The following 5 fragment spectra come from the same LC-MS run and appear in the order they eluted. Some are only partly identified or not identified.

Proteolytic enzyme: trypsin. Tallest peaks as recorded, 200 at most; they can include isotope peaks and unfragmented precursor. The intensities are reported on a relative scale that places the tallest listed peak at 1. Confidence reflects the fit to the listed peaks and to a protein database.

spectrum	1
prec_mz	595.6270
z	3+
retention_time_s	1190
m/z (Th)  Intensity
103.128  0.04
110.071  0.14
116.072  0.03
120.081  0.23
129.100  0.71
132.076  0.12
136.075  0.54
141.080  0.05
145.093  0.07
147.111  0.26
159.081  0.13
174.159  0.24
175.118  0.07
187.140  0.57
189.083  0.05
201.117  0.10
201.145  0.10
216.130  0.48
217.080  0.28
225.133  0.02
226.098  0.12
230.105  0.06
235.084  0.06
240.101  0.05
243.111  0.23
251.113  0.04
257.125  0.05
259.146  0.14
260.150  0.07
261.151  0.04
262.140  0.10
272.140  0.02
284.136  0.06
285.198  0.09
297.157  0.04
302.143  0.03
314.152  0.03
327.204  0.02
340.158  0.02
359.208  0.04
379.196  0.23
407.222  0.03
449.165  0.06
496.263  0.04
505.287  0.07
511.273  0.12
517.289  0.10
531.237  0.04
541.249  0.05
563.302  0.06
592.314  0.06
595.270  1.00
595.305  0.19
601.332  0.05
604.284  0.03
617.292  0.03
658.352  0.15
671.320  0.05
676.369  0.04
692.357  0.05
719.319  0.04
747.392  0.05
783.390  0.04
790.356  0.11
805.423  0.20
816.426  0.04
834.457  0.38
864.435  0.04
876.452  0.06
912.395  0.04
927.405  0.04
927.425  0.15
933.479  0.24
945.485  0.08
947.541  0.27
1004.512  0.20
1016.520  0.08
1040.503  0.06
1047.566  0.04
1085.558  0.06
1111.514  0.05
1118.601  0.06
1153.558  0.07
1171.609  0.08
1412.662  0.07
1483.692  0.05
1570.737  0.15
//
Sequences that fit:
1. TLSAATEALHADNIN(deam)DK, weak, 45%
2. TLSAATEALHADN(deam)INDK, weak, 40%
The doubt is over which residue is modified.
Fragment matches for the first candidate: 110.071 [imm H], 147.111 [y1], 187.140 [a2], 262.140 [y2], 604.284 [y5], 671.320 [y12++], 719.319 [y6], 790.356 [y7], 927.425 [y8], 1040.503 [y9], 1111.514 [y10], 1412.662 [y13], 1483.692 [y14], 1570.737 [y15]

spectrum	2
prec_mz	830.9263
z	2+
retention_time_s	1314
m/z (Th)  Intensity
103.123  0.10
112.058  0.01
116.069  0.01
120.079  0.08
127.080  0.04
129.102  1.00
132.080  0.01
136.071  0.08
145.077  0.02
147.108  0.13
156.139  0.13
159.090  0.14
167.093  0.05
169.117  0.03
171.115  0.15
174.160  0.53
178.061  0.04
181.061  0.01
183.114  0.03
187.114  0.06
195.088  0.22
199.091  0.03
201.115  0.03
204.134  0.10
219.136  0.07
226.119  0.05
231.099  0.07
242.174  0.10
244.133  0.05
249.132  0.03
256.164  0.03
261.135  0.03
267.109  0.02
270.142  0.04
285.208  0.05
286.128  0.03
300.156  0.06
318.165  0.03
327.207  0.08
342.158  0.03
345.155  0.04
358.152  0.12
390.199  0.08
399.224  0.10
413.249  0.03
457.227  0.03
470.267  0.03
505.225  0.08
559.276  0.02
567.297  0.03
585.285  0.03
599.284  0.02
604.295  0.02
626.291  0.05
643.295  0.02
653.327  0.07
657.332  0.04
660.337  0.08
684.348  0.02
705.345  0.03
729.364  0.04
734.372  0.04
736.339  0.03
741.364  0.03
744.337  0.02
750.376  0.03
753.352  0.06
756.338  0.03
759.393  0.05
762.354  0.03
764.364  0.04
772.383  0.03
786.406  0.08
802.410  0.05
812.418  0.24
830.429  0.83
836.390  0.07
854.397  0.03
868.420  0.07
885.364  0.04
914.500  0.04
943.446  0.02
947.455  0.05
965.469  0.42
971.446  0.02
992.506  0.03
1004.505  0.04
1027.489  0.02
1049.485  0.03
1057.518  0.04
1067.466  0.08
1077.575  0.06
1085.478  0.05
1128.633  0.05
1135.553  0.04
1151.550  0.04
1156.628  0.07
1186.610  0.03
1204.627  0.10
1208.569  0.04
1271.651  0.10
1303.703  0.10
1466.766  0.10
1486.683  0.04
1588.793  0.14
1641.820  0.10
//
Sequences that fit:
1. GHYVSLRPFVN(deam)GEGK, very strong, 99%
Residues whose order the peaks leave open: S5-L6, R7-F9, G12-E13, G14-K15
Fragment matches: 120.079 [imm F], 129.102 [y1-H2O], 167.093 [a2], 195.088 [b2], 204.134 [y2], 358.152 [b3], 390.199 [y4], 505.225 [y5], 604.295 [y6], 657.332 [b6], 729.364 [b13++], 802.410 [y14++], 1128.633 [a10], 1156.628 [b10], 1204.627 [y11], 1271.651 [b11], 1303.703 [y12], 1466.766 [y13]

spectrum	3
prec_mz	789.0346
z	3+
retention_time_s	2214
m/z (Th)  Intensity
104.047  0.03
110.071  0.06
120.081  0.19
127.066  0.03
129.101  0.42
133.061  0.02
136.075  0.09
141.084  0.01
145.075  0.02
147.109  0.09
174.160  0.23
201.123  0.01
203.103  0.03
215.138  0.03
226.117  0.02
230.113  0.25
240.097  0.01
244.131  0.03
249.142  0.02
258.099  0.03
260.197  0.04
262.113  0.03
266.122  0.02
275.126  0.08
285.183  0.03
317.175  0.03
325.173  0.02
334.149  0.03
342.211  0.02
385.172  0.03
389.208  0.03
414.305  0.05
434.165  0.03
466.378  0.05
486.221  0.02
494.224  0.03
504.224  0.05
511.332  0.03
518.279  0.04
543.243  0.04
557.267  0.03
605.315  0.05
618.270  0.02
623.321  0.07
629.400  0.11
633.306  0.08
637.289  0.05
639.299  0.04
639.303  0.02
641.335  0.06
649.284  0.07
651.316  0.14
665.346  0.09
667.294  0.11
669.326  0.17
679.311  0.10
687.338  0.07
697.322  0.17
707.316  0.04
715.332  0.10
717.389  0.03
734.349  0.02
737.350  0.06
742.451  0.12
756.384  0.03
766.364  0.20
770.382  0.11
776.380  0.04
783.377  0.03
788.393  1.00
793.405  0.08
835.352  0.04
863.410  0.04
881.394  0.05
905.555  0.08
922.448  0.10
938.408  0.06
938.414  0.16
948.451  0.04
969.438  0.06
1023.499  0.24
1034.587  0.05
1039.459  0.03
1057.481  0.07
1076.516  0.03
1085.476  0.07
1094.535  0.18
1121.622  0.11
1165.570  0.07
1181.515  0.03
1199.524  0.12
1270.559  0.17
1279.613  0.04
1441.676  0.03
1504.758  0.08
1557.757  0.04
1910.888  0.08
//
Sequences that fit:
1. HHQTYVN(deam)GFNAATEQFEELK isolated at M+1, strong, 90%
Residues whose order the peaks leave open: Q3-T4, L19-K20
Fragment matches: 110.071 [imm H], 120.081 [imm F], 129.101 [y1-H2O], 136.075 [imm Y], 226.117 [internal AAT-H2O], 244.131 [internal AAT], 260.197 [y2], 275.126 [b2], 334.149 [b5++], 385.172 [b3-H2O], 434.165 [internal N(deam)GFN], 486.221 [b4-H2O], 504.224 [b4], 518.279 [y4], 543.243 [b9++], 639.299 [a5], 649.284 [b5-H2O], 665.346 [y5], 667.294 [b5], 766.364 [b6], 776.380 [y6-NH3], 793.405 [y6], 881.394 [b7], 922.448 [y7], 938.414 [b8], 1023.499 [y8], 1057.481 [a9], 1076.516 [y9-H2O], 1085.476 [b9], 1094.535 [y9], 1165.570 [y10], 1181.515 [b10-H2O], 1199.524 [b10], 1270.559 [b11], 1279.613 [y11]

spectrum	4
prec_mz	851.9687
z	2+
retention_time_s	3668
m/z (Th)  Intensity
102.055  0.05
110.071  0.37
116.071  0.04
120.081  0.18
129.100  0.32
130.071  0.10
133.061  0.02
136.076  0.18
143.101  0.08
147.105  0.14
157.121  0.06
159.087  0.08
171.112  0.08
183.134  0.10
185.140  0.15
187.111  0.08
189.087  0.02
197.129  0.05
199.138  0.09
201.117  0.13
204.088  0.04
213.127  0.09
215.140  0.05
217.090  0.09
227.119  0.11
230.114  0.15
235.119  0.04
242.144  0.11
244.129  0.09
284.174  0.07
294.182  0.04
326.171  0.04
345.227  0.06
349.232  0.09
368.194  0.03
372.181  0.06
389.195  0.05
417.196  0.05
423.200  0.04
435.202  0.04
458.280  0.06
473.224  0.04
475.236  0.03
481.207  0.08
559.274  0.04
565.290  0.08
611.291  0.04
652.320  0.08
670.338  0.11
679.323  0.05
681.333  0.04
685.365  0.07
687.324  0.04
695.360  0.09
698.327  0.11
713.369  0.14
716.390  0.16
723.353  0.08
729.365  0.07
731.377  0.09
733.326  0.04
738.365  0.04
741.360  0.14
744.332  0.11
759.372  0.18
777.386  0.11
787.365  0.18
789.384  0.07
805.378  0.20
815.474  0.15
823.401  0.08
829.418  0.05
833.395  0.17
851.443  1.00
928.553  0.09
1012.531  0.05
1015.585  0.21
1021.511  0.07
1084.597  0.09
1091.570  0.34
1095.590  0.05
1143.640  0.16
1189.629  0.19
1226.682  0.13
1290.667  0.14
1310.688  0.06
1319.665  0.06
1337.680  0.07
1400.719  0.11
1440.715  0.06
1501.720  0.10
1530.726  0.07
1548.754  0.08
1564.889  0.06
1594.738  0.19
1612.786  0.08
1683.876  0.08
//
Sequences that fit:
1. GLLQM(ox)QSLVEELGLR isolated at M+1, strong, 90%
Residues whose order the peaks leave open: G1-L2, L3-Q4, E10-L12, G13-R15
Fragment matches: 102.055 [imm E], 171.112 [b2], 345.227 [y3], 670.338 [b6-NH3], 716.390 [y6], 815.474 [y7], 928.553 [y8], 1015.585 [y9], 1143.640 [y10], 1226.682 [y11-CH4SO], 1290.667 [y11], 1400.719 [y12-H2O]

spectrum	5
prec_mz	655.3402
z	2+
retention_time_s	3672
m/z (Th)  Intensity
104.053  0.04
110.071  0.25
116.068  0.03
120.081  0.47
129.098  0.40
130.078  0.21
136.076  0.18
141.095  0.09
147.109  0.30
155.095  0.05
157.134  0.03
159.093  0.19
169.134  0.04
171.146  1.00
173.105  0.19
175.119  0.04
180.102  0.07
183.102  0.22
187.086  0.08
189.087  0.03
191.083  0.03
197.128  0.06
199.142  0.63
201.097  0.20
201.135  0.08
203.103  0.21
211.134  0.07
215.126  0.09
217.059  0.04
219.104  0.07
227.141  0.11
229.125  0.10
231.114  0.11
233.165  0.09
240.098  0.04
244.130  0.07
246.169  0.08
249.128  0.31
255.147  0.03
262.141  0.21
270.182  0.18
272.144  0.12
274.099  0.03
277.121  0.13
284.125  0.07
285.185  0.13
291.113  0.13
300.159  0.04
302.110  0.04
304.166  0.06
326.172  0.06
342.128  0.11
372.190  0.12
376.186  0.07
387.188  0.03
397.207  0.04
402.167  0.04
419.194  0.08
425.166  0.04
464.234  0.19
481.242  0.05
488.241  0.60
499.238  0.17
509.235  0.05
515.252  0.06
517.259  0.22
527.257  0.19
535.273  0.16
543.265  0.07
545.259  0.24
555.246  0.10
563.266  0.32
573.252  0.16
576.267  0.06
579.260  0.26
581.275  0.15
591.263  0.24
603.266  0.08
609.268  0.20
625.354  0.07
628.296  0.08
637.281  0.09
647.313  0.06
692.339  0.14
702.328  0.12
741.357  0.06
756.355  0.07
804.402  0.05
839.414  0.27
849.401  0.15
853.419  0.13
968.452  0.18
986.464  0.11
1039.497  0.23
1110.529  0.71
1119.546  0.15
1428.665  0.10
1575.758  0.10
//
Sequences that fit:
1. VVAAEFIDWMK isolated at M+1, very strong, 99%
Residues whose order the peaks leave open: W9-K11
Fragment matches: 104.053 [imm M], 120.081 [imm F], 159.093 [imm W], 171.146 [a2], 199.142 [b2], 270.182 [b3], 376.186 [internal FID], 419.194 [internal AAEF], 464.234 [y3], 579.260 [y4], 692.339 [y5], 839.414 [y6], 968.452 [y7], 1039.497 [y8], 1110.529 [y9]